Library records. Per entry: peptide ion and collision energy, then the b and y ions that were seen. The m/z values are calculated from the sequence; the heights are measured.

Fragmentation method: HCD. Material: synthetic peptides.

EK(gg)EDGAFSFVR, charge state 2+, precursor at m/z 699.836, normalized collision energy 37
{175.119, 31} y1;
{274.187, 11} y2;
{372.188, 10} b2;
{421.256, 13} y3;
{501.230, 6} b3;
{508.288, 33} y4;
{635.315, 1} y10++;
{655.356, 46} y5;
{726.393, 19} y6;
{783.415, 95} y7;
{898.442, 80} y8;
{1027.484, 100} y9

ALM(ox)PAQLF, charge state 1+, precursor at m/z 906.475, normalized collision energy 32
{166.086, 17} y1;
{185.128, 22} b2;
{279.170, 4} y2;
{332.164, 65} b3;
{407.229, 15} y3;
{429.217, 13} b4;
{500.254, 22} b5;
{575.319, 100} y5;
{628.312, 20} b6;
{722.354, 4} y6;
{741.396, 15} b7

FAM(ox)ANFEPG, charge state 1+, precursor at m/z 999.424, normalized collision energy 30
{173.092, 32} y2;
{219.113, 14} b2;
{366.148, 100} b3;
{437.185, 39} b4;
{551.228, 60} b5;
{698.297, 55} b6;
{827.339, 14} b7

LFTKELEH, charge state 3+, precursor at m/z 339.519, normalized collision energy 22
{156.077, 13} y1;
{261.160, 3} b2;
{285.119, 2} y2;
{328.174, 9} y5++;
{378.698, 46} y6++;
{398.203, 3} y3;
{452.232, 100} y7++;
{527.246, 14} y4;
{655.341, 14} y5;
{756.389, 6} y6

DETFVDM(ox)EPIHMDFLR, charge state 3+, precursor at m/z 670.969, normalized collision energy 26
{175.119, 9} y1;
{245.077, 39} b2;
{346.124, 22} b3;
{435.271, 4} y3;
{493.193, 3} b4;
{514.771, 4} y8++;
{550.298, 4} y4;
{652.810, 17} y10++;
{710.323, 75} y11++;
{759.858, 100} y12++;
{818.398, 9} y6;
{833.392, 68} y13++;
{883.916, 43} y14++;
{1028.535, 14} y8

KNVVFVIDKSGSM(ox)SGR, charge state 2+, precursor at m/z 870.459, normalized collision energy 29
{243.145, 12} b2;
{342.214, 62} b3;
{441.282, 75} b4;
{588.350, 62} b5;
{610.261, 12} y6;
{687.419, 50} b6;
{697.293, 38} y7;
{699.856, 25} y13++;
{749.390, 38} y14++;
{800.503, 25} b7;
{806.412, 38} y15++;
{825.388, 75} y8;
{915.530, 38} b8;
{940.415, 75} y9;
{1043.625, 12} b9;
{1053.499, 88} y10;
{1152.568, 62} y11;
{1299.636, 100} y12;
{1398.705, 50} y13

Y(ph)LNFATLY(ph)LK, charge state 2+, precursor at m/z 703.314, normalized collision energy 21
{147.113, 8} y1;
{260.197, 21} y2;
{357.121, 54} b2;
{471.164, 27} b3;
{503.227, 54} y3;
{525.257, 17} y8++;
{581.799, 5} y9++;
{616.311, 35} y4;
{618.232, 73} b4;
{689.269, 44} b5;
{717.358, 100} y5;
{788.395, 98} y6;
{790.317, 17} b6;
{903.401, 5} b7;
{935.464, 76} y7;
{1049.507, 96} y8;
{1146.431, 8} b8;
{1259.515, 6} b9

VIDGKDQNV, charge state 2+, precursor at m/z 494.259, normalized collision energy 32
{118.086, 5} y1;
{213.160, 29} b2;
{232.129, 4} y2;
{328.187, 3} b3;
{360.188, 3} y3;
{475.215, 3} y4;
{603.310, 4} y5;
{660.331, 20} y6;
{756.389, 3} b7;
{775.358, 100} y7;
{870.432, 6} b8;
{888.442, 16} y8

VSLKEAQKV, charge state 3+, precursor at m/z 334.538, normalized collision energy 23
{118.086, 2} y1;
{187.108, 4} b2;
{246.181, 7} y2;
{351.711, 18} y6++;
{374.240, 2} y3;
{408.253, 19} y7++;
{442.764, 7} b8++;
{445.277, 6} y4;
{451.769, 100} y8++;
{574.320, 15} y5;
{702.414, 19} y6

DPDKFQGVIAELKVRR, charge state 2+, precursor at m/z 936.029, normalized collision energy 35
{175.119, 14} y1;
{213.087, 4} b2;
{328.114, 3} b3;
{456.209, 2} b4;
{570.864, 1} y10++;
{603.277, 3} b5;
{634.893, 2} y11++;
{671.468, 3} y5;
{708.428, 4} y12++;
{772.475, 44} y13++;
{829.989, 4} y14++;
{871.547, 2} y7;
{878.515, 100} y15++;
{984.631, 4} y8;
{1140.721, 4} y10;
{1268.780, 3} y11;
{1415.848, 2} y12